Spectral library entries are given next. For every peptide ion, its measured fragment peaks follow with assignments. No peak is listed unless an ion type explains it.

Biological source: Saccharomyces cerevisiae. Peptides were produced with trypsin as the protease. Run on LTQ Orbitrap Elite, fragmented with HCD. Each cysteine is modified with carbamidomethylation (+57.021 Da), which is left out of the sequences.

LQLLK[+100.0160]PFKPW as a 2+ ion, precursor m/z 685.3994
```
674.367 -- 9999 "y(5)"
242.150 -- 9158 "b(2)"
1128.642 -- 6082 "y(8)"
302.151 -- 5893 "y(2)"
373.225 -- 4462 "internal PFK"
902.481 -- 4442 "y(6)"
355.235 -- 4267 "b(3)"
1015.572 -- 3736 "y(7)"
696.439 -- 2882 "b(5)"
225.124 -- 1754 "b(2)-NH3"
430.248 -- 1729 "y(3)"
564.827 -- 1715 "y(8)^2"
583.352 -- 1700 "b(9)^2"
245.130 -- 1360 "internal PF"
678.427 -- 893 "b(5)-H2O"
```
Confidence in the match: fairly high, 90%

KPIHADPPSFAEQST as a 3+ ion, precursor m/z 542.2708
```
581.307 -- 9999 "b(11)^2"
662.364 -- 7944 "b(6)"
207.097 -- 6011 "y(2)"
646.331 -- 5465 "b(12)^2 iso1"
645.826 -- 5069 "b(12)^2"
545.786 -- 4145 "b(10)^2"
331.685 -- 3926 "b(6)^2"
120.066 -- 3236 "y(1)"
536.784 -- 2963 "b(10)-H2O^2"
709.861 -- 2605 "b(13)^2"
189.087 -- 2598 "y(2)-H2O"
428.740 -- 2239 "b(8)^2"
472.257 -- 2068 "b(9)^2"
120.081 -- 1733 "immonium F"
1290.667 -- 1642 "b(12)"
753.376 -- 1538 "b(14)^2"
500.250 -- 1327 "internal PPSFA"
317.146 -- 1285 "y(3)-H2O"
1090.579 -- 1273 "b(10)"
572.305 -- 1150 "b(11)-H2O^2"
463.242 -- 899 "b(9)-H2O^2"
335.159 -- 858 "y(3)"
380.214 -- 846 "b(7)^2"
572.797 -- 808 "b(11)-NH3^2"
636.832 -- 759 "b(12)-H2O^2"
```
Confidence in the match: high, 99%

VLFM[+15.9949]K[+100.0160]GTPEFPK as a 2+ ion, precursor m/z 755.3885
```
649.310 -- 9999 "y(10)^2"
617.327 -- 8911 "y(5)"
244.166 -- 8331 "y(2)"
775.403 -- 6668 "y(7)"
1003.502 -- 5908 "y(8)"
213.160 -- 5153 "b(2)"
1297.632 -- 4287 "y(10)"
185.165 -- 4200 "a(2)"
1150.565 -- 4150 "y(9)"
360.229 -- 2642 "b(3)"
893.444 -- 2356 "b(7)"
575.782 -- 2217 "y(9)^2"
391.235 -- 2006 "y(3)"
718.391 -- 1242 "y(6)"
523.222 -- 1235 "internal FM[+15.9949]K[+100.0160]"
226.158 -- 1156 "y(2)-H2O"
746.383 -- 1090 "parent-H2O^2"
```
Confidence in the match: fairly high, 90%

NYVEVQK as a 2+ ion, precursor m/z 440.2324
```
602.351 -- 9999 "y(5)"
250.119 -- 7655 "a(2)"
503.283 -- 5395 "y(4)"
278.113 -- 1992 "b(2)"
765.417 -- 1362 "y(6)"
374.239 -- 1171 "y(3)"
136.076 -- 1134 "immonium Y"
275.171 -- 1088 "y(2)"
485.271 -- 983 "y(4)-H2O"
147.113 -- 840 "y(1)"
258.145 -- 829 "y(2)-NH3"
377.184 -- 757 "b(3)"
229.118 -- 493 "internal VE"
129.102 -- 465 "y(1)-H2O"
383.212 -- 417 "y(6)^2"
228.135 -- 379 "internal VQ"
261.087 -- 361 "b(2)-NH3"
301.682 -- 352 "y(5)^2"
585.325 -- 302 "y(5)-NH3"
374.697 -- 296 "y(6)-NH3^2"
431.232 -- 281 "parent-H2O^2"
486.257 -- 277 "y(4)-NH3"
201.122 -- 245 "internal VE-CO"
```
Confidence in the match: high, 99%